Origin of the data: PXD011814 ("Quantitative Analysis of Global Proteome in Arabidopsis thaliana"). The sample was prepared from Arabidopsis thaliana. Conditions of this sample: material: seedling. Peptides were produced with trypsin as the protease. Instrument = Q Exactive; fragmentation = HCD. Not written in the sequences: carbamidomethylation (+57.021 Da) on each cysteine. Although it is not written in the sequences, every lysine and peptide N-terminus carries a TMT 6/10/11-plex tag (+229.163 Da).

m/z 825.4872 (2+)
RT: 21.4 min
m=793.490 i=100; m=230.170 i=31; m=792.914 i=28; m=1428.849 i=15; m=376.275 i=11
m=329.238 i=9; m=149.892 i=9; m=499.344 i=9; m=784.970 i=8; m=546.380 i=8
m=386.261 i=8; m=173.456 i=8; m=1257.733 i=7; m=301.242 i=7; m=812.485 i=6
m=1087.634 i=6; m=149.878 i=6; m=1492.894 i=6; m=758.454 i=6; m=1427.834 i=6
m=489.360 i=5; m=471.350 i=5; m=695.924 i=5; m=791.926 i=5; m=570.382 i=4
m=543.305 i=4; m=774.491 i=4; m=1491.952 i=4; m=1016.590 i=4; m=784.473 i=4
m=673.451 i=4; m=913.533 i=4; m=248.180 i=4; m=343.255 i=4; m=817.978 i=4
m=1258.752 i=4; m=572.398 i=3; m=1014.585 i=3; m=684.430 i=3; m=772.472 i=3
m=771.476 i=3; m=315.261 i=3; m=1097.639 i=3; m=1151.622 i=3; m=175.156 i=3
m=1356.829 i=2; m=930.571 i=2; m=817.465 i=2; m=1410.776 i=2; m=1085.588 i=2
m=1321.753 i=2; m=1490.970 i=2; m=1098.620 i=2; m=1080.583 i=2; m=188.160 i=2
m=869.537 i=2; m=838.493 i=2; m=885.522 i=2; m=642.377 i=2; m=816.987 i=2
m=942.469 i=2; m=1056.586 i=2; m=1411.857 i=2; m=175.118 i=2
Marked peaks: y(1) +K 376.275, y(2) +L 489.360, y(5) +TTM[Oxidation] 838.493, y(7) +NQ 1080.583, y(8) +A 1151.622, y(10) +GI 1321.753, b(1) +V 329.238, b(2) +G 386.261, b(3) +I 499.344, b(4) +A 570.382, b(5) +N 684.430, b(6) +Q 812.485, b(7) +T 913.533, b(8) +T 1014.585, y(3)-CH4SO 572.398, y(5)-CH4SO 774.491, y(7)-CH4SO 1016.590, y(8)-CH4SO 1087.634, y(10)-CH4SO 1257.733, a(1) 301.242, a(3) 471.350, p-CH4SO 2+ 793.490, p-NH3 2+ 816.987, whole tag 230.170
Peptide matches:
1. VGIANQTTM[Oxidation]LK (99%)
Mods: oxidation on M9
Calculated monoisotopic mass: 1648.9588 Da
Precursor mass error: +0.7 ppm
Backbone bonds with an ion: 10 of 10
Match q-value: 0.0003
Observed mass: 1648.960 Da
Stretches of unproven order: none